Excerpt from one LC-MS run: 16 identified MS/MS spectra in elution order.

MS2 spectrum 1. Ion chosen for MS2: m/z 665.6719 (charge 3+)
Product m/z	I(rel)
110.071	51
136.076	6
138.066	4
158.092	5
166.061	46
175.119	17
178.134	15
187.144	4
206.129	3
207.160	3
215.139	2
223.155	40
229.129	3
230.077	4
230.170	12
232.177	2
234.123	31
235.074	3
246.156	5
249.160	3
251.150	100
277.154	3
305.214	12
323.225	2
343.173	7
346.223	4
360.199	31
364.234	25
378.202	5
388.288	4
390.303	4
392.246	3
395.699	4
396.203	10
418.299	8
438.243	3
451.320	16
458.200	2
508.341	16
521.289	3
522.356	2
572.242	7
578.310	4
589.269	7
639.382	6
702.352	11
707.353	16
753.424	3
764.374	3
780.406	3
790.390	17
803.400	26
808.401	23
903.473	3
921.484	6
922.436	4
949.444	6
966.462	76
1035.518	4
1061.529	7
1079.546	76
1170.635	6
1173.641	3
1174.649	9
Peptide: [TMTpro]-SEGETIM[Oxidation]SSNMGK[TMTpro]
Confidence in the match: fairly confident, 90%
Alternative assignments: n/a
Mass error: -0.4 ppm; Observed mass: 1993.994 Da
Ions assigned: b5 = 808.401 | b5-H2O = 790.390 | y2 = 508.341 | b4 = 707.353 | y1 = 451.320 | cleaved tag = 305.214 | b6 = 921.484 | y3 = 639.382 | b3 = 578.310 | a5 = 780.406 | b2 = 521.289 | b1 = 392.246 | y4 = 753.424 | b6-H2O = 903.473

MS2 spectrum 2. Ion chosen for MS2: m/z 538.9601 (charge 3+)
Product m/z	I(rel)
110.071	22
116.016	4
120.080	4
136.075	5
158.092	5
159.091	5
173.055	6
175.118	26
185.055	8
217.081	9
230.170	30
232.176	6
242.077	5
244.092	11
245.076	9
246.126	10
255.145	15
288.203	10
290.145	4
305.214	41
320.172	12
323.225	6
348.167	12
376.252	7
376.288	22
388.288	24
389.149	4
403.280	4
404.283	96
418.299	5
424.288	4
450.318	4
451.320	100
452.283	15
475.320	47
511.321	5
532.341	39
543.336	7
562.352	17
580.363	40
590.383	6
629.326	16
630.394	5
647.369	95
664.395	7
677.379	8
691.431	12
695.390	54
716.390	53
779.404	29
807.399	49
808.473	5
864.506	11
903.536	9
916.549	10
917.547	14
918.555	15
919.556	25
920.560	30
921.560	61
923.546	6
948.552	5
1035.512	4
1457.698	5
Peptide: [TMTpro]-VAGDC[Carbamidomethyl]LDEK[TMTpro]
Confidence in the match: confident, 99%
Alternative assignments: n/a
Mass error: +0.3 ppm; Observed mass: 1613.858 Da
Ions assigned: y1 = 451.320 | b1 = 404.283 | b4 = 647.369 | y3 = 695.390 | b5 = 807.399 | b2 = 475.320 | cleaved tag = 305.214 | y2 = 580.363 | b3 = 532.341 | a5 = 779.404 | a1 = 376.288 | y2-H2O = 562.352 | int(AGD) = 244.092 | int(DE-CO) = 217.081 | int(DE) = 245.076 | y3-H2O = 677.379 | int(GD) = 173.055 | y4 = 808.473 | int(DC[Carbamidomethyl]L) = 389.149 | b7 = 1035.512

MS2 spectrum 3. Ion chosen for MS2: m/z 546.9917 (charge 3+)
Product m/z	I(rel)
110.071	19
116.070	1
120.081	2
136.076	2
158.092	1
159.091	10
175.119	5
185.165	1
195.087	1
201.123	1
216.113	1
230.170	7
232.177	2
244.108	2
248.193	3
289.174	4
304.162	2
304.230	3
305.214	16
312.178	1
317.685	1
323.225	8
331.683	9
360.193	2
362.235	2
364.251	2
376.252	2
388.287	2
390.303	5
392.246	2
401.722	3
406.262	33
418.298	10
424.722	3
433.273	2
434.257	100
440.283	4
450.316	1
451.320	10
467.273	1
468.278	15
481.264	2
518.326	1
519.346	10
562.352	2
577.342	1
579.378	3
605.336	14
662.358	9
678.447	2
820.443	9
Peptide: [TMTpro]-YHGWLVQK[TMTpro]
Confidence in the match: confident, 99%
Alternative assignments: n/a
Mass error: -0.4 ppm; Observed mass: 1637.953 Da
Ions assigned: imm(H) = 110.071 | cleaved tag = 305.214 | b1 = 468.278 | b2 = 605.336 | y1 = 451.320 | imm(W) = 159.091 | b3 = 662.358 | b3++ = 331.683 | a1 = 440.283 | b4++ = 424.722 | y2 = 579.378 | y2-NH3 = 562.352 | y3 = 678.447 | imm(Y) = 136.076 | b5++ = 481.264 | a2 = 577.342

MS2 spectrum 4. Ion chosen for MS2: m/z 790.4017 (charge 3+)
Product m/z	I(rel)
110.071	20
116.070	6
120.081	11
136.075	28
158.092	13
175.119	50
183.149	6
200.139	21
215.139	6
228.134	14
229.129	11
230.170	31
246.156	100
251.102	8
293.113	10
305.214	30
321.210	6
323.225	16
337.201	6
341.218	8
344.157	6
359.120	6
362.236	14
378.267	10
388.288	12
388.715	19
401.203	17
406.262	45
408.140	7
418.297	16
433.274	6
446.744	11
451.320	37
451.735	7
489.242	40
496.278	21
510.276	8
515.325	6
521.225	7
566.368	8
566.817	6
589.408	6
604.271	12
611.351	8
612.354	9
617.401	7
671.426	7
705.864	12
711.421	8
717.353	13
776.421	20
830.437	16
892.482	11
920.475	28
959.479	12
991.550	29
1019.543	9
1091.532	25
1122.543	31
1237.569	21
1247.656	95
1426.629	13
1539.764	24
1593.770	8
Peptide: [TMTpro]-RAEDGSVIDYELIDQDAR
Confidence in the match: confident, 99%
Alternative assignments: n/a
Mass error: +0.1 ppm; Observed mass: 2368.183 Da
Ions assigned: y2 = 246.156 | b9 = 1247.656 | y1 = 175.119 | y4 = 489.242 | y9 = 1122.543 | cleaved tag = 305.214 | a7 = 991.550 | b6 = 920.475 | imm(Y) = 136.075 | b11 = 1539.764 | y10 = 1237.569 | b4 = 776.421 | b4++ = 388.715 | y7 = 830.437 | y1-NH3 = 158.092 | y6 = 717.353 | y8 = 959.479 | b10++ = 705.864 | y5 = 604.271 | y2-NH3 = 229.129 | a6 = 892.482 | int(YE) = 293.113 | b7 = 1019.543 | y14 = 1593.770 | b7++ = 510.276 | int(DYE) = 408.140 | b6-H2O++ = 451.735 | int(IDYE) = 521.225 | y3-NH3 = 344.157 | int(DQD) = 359.120 | b8++ = 566.817 | b2-NH3 = 515.325

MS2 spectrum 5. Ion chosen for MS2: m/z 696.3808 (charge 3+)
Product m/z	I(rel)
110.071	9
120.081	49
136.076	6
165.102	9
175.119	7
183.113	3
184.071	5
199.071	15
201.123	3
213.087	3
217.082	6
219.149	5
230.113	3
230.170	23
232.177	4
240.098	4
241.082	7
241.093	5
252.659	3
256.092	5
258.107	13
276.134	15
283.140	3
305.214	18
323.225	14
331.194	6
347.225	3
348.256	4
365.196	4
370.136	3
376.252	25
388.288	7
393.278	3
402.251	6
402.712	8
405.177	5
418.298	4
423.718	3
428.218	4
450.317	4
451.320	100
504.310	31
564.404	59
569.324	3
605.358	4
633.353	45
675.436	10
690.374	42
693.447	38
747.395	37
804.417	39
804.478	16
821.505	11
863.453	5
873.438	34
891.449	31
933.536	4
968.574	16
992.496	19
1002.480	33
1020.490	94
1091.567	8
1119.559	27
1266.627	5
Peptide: [TMTpro]-AQEGGGSEVFQELK[TMTpro]
Confidence in the match: confident, 99%
Alternative assignments: n/a
Mass error: +0.7 ppm; Observed mass: 2086.121 Da
Ions assigned: y1 = 451.320 | b8 = 1020.490 | y2 = 564.404 | imm(F) = 120.081 | b3 = 633.353 | b4 = 690.374 | b6 = 804.417 | y3 = 693.447 | b5 = 747.395 | b7-H2O = 873.438 | b8-H2O = 1002.480 | b7 = 891.449 | b2 = 504.310 | b9 = 1119.559 | b1 = 376.252 | a8 = 992.496 | cleaved tag = 305.214 | y4-NH3 = 804.478 | y5 = 968.574 | int(SE-H2O) = 199.071 | int(FQ) = 276.134 | int(QE) = 258.107 | y4 = 821.505 | y3-H2O = 675.436 | a9 = 1091.567 | y4-H2O++ = 402.251 | int(SE) = 217.082 | a7 = 863.453 | int(FQE) = 405.177 | b10 = 1266.627 | int(QE-H2O) = 240.098 | a1 = 348.256 | a3 = 605.358 | int(QE-CO) = 230.113 | y3++ = 347.225

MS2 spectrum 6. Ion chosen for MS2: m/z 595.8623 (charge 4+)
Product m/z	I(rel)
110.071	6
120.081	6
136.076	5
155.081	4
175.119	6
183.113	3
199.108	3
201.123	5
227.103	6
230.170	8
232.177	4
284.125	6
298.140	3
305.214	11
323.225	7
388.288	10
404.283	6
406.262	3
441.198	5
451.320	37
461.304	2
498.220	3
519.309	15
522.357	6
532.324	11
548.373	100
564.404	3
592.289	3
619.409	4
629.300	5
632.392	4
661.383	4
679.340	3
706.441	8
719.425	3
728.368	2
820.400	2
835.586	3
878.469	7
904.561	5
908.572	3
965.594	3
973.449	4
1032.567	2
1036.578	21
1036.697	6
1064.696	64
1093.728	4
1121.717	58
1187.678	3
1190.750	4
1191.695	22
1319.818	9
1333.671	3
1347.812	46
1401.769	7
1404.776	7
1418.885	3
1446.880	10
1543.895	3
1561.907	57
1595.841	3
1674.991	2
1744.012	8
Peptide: [TMTpro]-VDLK[TMTpro]GPEVDISAPK[TMTpro]
Confidence in the match: confident, 99%
Alternative assignments: n/a
Mass error: +0.3 ppm; Observed mass: 2379.420 Da
Ions assigned: y2 = 548.373 | b4 = 1064.696 | b5 = 1121.717 | b9 = 1561.907 | b7 = 1347.812 | y1 = 451.320 | b2 = 519.309 | cleaved tag = 305.214 | b8 = 1446.880 | a7 = 1319.818 | b11-H2O = 1744.012 | y4 = 706.441 | b1 = 404.283 | int(PE) = 227.103 | a4 = 1036.697 | int(GPE) = 284.125 | int(PEVD) = 441.198 | int(IS) = 201.123 | b3 = 632.392 | y3 = 619.409 | int(GP) = 155.081 | a5 = 1093.728 | a8 = 1418.885 | int(IS-H2O) = 183.113 | b9-H2O = 1543.895 | int(PE-CO) = 199.108 | b10 = 1674.991

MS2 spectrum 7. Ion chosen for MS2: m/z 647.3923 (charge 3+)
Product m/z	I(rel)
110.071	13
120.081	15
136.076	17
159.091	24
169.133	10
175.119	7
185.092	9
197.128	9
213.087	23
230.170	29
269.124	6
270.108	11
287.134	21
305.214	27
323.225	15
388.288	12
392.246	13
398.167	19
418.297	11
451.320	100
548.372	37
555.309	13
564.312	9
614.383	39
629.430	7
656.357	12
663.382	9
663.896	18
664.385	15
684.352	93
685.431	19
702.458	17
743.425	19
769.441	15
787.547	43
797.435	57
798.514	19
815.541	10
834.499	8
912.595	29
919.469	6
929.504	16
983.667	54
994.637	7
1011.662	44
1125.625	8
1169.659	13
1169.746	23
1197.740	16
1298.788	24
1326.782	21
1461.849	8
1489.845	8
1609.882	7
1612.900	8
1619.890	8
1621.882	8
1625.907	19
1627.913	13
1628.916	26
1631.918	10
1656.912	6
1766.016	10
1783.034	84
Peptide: [TMTpro]-RLQLPVWEYK[TMTpro]
Confidence in the match: confident, 99%
Alternative assignments: n/a
Mass error: +0.5 ppm; Observed mass: 1939.155 Da
Ions assigned: y1 = 451.320 | a6 = 983.667 | b6 = 1011.662 | a4 = 787.547 | y2 = 614.383 | b5 = 912.595 | cleaved tag = 305.214 | a8 = 1298.788 | imm(W) = 159.091 | a7 = 1169.746 | b8 = 1326.782 | b4-NH3 = 798.514 | b3-NH3 = 685.431 | y3 = 743.425 | b8++ = 663.896 | imm(Y) = 136.076 | b3 = 702.458 | b7 = 1197.740 | y4 = 929.504 | b4 = 815.541 | y9-H2O = 1461.849 | b9 = 1489.845 | y6 = 1125.625 | b6-NH3 = 994.637

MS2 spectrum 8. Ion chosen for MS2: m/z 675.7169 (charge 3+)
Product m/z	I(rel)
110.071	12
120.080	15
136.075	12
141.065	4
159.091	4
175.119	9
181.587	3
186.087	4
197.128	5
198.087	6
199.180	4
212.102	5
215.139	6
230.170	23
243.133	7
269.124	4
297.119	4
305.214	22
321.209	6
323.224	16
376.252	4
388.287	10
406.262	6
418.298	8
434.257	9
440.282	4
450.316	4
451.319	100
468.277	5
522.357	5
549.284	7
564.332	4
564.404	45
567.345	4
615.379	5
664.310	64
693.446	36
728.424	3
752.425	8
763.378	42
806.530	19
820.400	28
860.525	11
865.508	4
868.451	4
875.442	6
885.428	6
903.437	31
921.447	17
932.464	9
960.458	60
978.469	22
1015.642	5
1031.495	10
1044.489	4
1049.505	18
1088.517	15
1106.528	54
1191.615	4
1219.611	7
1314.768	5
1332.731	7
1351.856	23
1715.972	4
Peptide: [TMTpro]-EDDVGTGAGLLEIK[TMTpro]
Confidence in the match: confident, 99%
Alternative assignments: n/a
Mass error: +0.1 ppm; Observed mass: 2024.129 Da
Ions assigned: y1 = 451.319 | b3 = 664.310 | b7-H2O = 960.458 | b9 = 1106.528 | y2 = 564.404 | b4 = 763.378 | y3 = 693.446 | b6-H2O = 903.437 | b5 = 820.400 | b7 = 978.469 | cleaved tag = 305.214 | y4 = 806.530 | b8 = 1049.505 | b6 = 921.447 | b9-H2O = 1088.517 | b8-H2O = 1031.495 | b1 = 434.257 | int(LE) = 243.133 | b2 = 549.284 | b10 = 1219.611 | a1 = 406.262 | int(LE-CO) = 215.139 | a10 = 1191.615 | int(GAG) = 186.087

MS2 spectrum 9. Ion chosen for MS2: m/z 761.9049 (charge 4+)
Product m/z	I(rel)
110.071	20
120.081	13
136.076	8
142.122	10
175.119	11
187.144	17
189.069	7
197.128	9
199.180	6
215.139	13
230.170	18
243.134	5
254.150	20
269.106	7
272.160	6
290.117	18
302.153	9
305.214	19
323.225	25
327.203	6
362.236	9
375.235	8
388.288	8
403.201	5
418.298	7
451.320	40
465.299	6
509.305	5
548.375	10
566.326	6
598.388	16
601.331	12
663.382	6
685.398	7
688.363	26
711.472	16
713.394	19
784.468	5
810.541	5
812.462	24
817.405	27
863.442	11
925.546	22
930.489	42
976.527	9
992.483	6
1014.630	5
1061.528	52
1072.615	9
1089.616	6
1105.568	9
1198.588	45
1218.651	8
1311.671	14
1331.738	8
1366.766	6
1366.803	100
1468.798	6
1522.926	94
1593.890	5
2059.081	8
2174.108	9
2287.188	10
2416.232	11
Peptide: [TMTpro]-ITGMLLEIDNSELLHMLESPESLR
Confidence in the match: fairly confident, 90%
Alternative assignments: n/a
Mass error: +0.3 ppm; Observed mass: 3043.590 Da
Ions assigned: y9 = 1061.528 | y10 = 1198.588 | y8 = 930.489 | y7 = 817.405 | y6 = 688.363 | imm(H) = 110.071 | cleaved tag = 305.214 | int(TGM) = 290.117 | y11 = 1311.671 | y5 = 601.331 | y1 = 175.119 | a3 = 548.375 | int(GML) = 302.153 | y3 = 375.235 | b1 = 418.298 | int(TGML) = 403.201
Further peaks fit a co-eluting peptide: [TMTpro]-GFGFVLFK[TMTpro] [z=2] - y1 = 451.320 | b2 = 509.305 | b3 = 566.326 | y2 = 598.388 | y3 = 711.472 | b4 = 713.394 | y4 = 810.541 | b5 = 812.462 | b6 = 925.546 | y6 = 1014.630 | b7 = 1072.615

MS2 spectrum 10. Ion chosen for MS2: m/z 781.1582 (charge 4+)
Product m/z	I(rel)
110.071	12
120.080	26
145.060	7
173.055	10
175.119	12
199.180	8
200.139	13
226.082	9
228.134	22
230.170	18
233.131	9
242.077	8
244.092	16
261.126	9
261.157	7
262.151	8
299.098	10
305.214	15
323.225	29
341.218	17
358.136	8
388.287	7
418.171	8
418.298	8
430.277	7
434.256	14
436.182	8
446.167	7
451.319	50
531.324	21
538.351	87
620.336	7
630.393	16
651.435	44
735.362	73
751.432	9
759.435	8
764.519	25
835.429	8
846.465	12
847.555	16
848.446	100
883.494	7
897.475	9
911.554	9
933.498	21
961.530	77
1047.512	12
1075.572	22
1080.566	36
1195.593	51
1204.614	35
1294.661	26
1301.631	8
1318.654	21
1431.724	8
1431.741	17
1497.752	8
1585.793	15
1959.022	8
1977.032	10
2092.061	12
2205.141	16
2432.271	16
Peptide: [TMTpro]-DGSGFLINLIDSPGHVDFSSEVTAALR
Confidence in the match: fairly confident, 90%
Alternative assignments: n/a
Mass error: -0.5 ppm; Observed mass: 3120.604 Da
Ions assigned: y11 = 1195.593 | y10 = 1080.566 | imm(F) = 120.080 | y12 = 1294.661 | y9 = 933.498 | y5 = 531.324 | int(LIN) = 341.218 | y6 = 630.393 | y15 = 1585.793 | cleaved tag = 305.214 | y8 = 846.465 | imm(H) = 110.071 | y1 = 175.119 | y7 = 759.435 | y13 = 1431.724 | y4 = 430.277
Further peaks fit a co-eluting peptide: [TMTpro]-EWDLLNENIM[Oxidation]LLSK[TMTpro] [z=3] - y1 = 451.319 | y2 = 538.351 | b2 = 620.336 | y3 = 651.435 | b3 = 735.362 | y4 = 764.519 | b4 = 848.446 | y5 = 911.554 | b5 = 961.530 | b6 = 1075.572 | b7 = 1204.614 | b8 = 1318.654 | b9 = 1431.741

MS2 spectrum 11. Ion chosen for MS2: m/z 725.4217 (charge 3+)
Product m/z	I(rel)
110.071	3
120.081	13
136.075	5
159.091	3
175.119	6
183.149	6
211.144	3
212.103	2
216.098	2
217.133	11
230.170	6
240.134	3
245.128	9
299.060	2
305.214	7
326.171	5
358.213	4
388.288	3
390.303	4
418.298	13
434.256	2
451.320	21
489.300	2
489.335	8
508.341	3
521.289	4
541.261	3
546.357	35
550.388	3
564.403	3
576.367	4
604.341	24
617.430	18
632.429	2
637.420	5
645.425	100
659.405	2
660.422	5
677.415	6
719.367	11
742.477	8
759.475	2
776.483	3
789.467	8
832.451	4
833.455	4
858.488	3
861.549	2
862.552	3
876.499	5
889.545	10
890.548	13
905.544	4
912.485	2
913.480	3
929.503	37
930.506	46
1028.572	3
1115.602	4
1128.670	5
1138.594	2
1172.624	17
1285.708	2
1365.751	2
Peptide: [TMTpro]-LAGVPFLGSVPLDSQLTR
Confidence in the match: confident, 99%
Alternative assignments: n/a
Mass error: +0.1 ppm; Observed mass: 2173.243 Da
Ions assigned: b4 = 645.425 | y8 = 929.503 | b3 = 546.357 | y5 = 604.341 | a4 = 617.430 | y11 = 1172.624 | imm(F) = 120.081 | b1 = 418.298 | int(PF-CO) = 217.133 | y6 = 719.367 | b6 = 889.545 | int(PF) = 245.128 | b5 = 742.477 | b2 = 489.335 | cleaved tag = 305.214 | y1 = 175.119 | int(PL-CO) = 183.149 | int(PLD) = 326.171 | b9-H2O = 1128.670 | a1 = 390.303 | y10 = 1115.602 | int(PFL) = 358.213 | y7 = 832.451 | int(PLDSQ) = 541.261 | y9 = 1028.572 | int(PL) = 211.144 | y12 = 1285.708 | y8-NH3 = 912.485 | int(SQ) = 216.098 | a6 = 861.549
Further peaks fit a co-eluting peptide: [TMTpro]-ELLESFDSALQSVK[TMTpro] [z=3] - y1 = 451.320 | y2 = 550.388 | y3 = 637.420 | b3 = 660.422 | b4 = 789.467 | b5 = 876.499 | b7 = 1138.594

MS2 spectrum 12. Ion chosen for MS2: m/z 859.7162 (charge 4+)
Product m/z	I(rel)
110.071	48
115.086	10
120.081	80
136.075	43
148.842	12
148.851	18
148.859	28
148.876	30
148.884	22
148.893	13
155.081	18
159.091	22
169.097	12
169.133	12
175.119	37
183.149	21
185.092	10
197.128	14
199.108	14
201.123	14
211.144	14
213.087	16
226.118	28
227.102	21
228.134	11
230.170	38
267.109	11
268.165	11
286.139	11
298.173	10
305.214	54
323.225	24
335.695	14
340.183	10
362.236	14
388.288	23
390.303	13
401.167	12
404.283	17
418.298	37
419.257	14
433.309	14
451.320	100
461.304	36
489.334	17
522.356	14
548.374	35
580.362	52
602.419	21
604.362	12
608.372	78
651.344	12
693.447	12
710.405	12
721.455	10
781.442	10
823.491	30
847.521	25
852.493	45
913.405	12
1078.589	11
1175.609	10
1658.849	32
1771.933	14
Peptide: [TMTpro]-GVFPFPEVSQHELSEINQFVGPLEK[TMTpro]
Confidence in the match: fairly confident, 90%
Alternative assignments: n/a
Mass error: -0.4 ppm; Observed mass: 3434.836 Da
Ions assigned: y1 = 451.320 | imm(F) = 120.081 | b3 = 608.372 | cleaved tag = 305.214 | y2 = 580.362 | imm(H) = 110.071 | b5 = 852.493 | b2 = 461.304 | b12 = 1658.849 | y5 = 847.521 | b1 = 362.236 | b13 = 1771.933 | a2 = 433.309 | y3 = 693.447 | int(GPL) = 268.165 | b7 = 1078.589

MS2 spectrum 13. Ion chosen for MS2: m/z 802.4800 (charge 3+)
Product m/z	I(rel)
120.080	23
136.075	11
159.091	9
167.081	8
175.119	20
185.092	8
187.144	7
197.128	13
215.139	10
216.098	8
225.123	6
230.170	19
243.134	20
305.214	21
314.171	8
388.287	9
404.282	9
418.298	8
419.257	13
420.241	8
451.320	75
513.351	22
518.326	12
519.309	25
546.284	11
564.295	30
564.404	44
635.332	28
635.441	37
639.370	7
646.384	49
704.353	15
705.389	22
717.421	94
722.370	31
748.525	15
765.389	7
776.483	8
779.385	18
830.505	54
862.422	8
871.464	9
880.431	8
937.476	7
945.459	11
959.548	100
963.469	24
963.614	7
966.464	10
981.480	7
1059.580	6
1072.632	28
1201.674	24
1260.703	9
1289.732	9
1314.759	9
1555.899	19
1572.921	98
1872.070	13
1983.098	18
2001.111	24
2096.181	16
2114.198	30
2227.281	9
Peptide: [TMTpro]-NVQALEIELQSQLALK[TMTpro]
Confidence in the match: confident, 99%
Alternative assignments: n/a
Mass error: -0.2 ppm; Observed mass: 2404.418 Da
Ions assigned: b6 = 959.548 | b4 = 717.421 | y1 = 451.320 | b5 = 830.505 | b3 = 646.384 | y2 = 564.404 | y3 = 635.441 | b7 = 1072.632 | b8 = 1201.674 | cleaved tag = 305.214 | int(LE) = 243.134 | y4 = 748.525 | b1 = 419.257 | b2 = 518.326 | int(LE-CO) = 215.139 | b9 = 1314.759 | int(QS) = 216.098 | int(ALE) = 314.171 | y6 = 963.614 | int(LE-H2O) = 225.123

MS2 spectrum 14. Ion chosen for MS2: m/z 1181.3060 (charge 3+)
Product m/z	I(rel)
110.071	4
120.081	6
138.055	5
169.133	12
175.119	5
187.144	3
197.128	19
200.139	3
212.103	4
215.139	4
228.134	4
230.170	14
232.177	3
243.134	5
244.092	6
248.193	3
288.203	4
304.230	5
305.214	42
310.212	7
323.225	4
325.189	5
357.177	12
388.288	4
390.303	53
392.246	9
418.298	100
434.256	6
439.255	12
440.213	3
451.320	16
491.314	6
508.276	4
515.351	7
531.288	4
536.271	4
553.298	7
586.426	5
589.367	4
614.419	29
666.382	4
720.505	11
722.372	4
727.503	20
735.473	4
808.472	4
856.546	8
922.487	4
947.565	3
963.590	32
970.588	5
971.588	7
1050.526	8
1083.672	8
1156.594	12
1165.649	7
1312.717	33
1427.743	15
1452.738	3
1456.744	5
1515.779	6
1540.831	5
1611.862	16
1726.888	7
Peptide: [TMTpro]-IPVIENLGATLDQFDAIDFSDNEIRK[TMTpro]
Confidence in the match: confident, 99%
Alternative assignments: n/a
Mass error: +0.0 ppm; Observed mass: 3540.896 Da
Ions assigned: b1 = 418.298 | a1 = 390.303 | cleaved tag = 305.214 | y8 = 1312.717 | y5 = 963.590 | b3 = 614.419 | b4 = 727.503 | int(PV) = 197.128 | y1 = 451.320 | y11 = 1611.862 | y9 = 1427.743 | int(PV-CO) = 169.133 | int(IEN) = 357.177 | int(PVIE) = 439.255 | y3 = 720.505 | b5 = 856.546 | b7 = 1083.672 | int(PVIEN) = 553.298 | int(PVI) = 310.212 | y7 = 1165.649 | y12 = 1726.888 | b2 = 515.351 | int(EN) = 244.092 | imm(F) = 120.081 | int(IE) = 243.134 | a3 = 586.426 | y10 = 1540.831 | b6 = 970.588 | int(TL) = 215.139 | int(PVIENL) = 666.382 | int(NL) = 228.134 | int(TL-CO) = 187.144 | int(NL-CO) = 200.139

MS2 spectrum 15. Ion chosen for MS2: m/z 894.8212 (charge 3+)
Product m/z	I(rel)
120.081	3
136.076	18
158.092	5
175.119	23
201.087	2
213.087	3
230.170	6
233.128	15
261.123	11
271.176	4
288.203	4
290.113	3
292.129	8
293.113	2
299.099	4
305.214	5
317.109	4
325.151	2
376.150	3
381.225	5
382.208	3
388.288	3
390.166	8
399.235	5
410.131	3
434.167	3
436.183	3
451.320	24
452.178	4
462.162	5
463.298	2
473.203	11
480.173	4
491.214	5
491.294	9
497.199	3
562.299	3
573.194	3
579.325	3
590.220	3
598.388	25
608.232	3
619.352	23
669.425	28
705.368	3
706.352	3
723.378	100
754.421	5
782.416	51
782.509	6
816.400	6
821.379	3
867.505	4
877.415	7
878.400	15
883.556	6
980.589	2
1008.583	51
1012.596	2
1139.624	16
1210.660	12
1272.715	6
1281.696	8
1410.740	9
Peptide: [TMTpro]-WQYLLMAAEPYETIAFK[TMTpro]
Confidence in the match: confident, 99%
Alternative assignments: n/a
Mass error: -0.2 ppm; Observed mass: 2681.442 Da
Ions assigned: b5 = 1008.583 | b3 = 782.416 | y3 = 669.425 | y2 = 598.388 | y1 = 451.320 | b2 = 619.352 | imm(Y) = 136.076 | b6 = 1139.624 | int(PY-CO) = 233.128 | b7 = 1210.660 | int(PY) = 261.123 | b1 = 491.294 | b9 = 1410.740 | int(EPY) = 390.166 | b8 = 1281.696 | int(QY) = 292.129 | y5 = 883.556 | y8 = 1272.715 | y4 = 782.509 | int(PYET) = 491.214 | a3 = 754.421 | cleaved tag = 305.214 | imm(F) = 120.081 | y7-H2O++ = 579.325 | a1 = 463.298 | int(YE) = 293.113 | y6 = 1012.596 | int(AE) = 201.087 | a5 = 980.589

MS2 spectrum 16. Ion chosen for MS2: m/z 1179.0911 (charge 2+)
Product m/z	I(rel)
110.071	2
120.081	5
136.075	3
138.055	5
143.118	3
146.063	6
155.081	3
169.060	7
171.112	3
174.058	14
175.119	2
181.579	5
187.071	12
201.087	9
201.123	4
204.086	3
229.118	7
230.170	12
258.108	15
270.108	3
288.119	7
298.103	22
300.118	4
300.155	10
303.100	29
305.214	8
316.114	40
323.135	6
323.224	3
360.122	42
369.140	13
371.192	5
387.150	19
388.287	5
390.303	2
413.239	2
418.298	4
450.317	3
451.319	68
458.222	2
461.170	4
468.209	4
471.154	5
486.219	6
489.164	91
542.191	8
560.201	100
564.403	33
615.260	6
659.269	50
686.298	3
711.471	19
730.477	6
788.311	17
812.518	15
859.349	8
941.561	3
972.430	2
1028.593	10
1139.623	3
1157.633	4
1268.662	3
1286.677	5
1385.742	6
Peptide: [Acetyl]-MEGEAVEAIVEESETFIK[TMTpro]
Confidence in the match: confident, 99%
Alternative assignments: n/a
Mass error: -0.2 ppm; Observed mass: 2356.168 Da
Ions assigned: b5 = 560.201 | b4 = 489.164 | y1 = 451.319 | b6 = 659.269 | b3 = 360.122 | int(EGE) = 316.114 | y2 = 564.403 | b2 = 303.100 | int(EGE-H2O) = 298.103 | y3 = 711.471 | int(EGEA) = 387.150 | b7 = 788.311 | y4 = 812.518 | int(GEA) = 258.108 | b1 = 174.058 | int(EG) = 187.071 | y6 = 1028.593 | int(EAV) = 300.155 | int(EA) = 201.087 | b5-H2O = 542.191 | cleaved tag = 305.214 | b8 = 859.349 | int(VE) = 229.118 | int(EG-H2O) = 169.060 | y9 = 1385.742 | a1 = 146.063 | y8 = 1286.677 | imm(F) = 120.081 | int(AVEA) = 371.192 | b4-H2O = 471.154 | y7 = 1157.633 | a4 = 461.170 | int(VE-CO) = 201.123 | int(AV) = 171.112 | y8-H2O = 1268.662 | int(AV-CO) = 143.118 | y7-H2O = 1139.623 | y5 = 941.561 | int(VEAI) = 413.239 | b9 = 972.430

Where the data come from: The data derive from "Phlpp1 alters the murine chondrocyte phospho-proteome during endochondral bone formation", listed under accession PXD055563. The sample was taken from Mus musculus. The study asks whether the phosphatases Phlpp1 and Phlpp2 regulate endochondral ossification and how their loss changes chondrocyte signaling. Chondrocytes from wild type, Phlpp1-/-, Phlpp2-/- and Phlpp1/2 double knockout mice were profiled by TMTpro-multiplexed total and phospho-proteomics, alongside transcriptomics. The peptides result from digestion with trypsin. What were the spectra measured on? Orbitrap Fusion Lumos.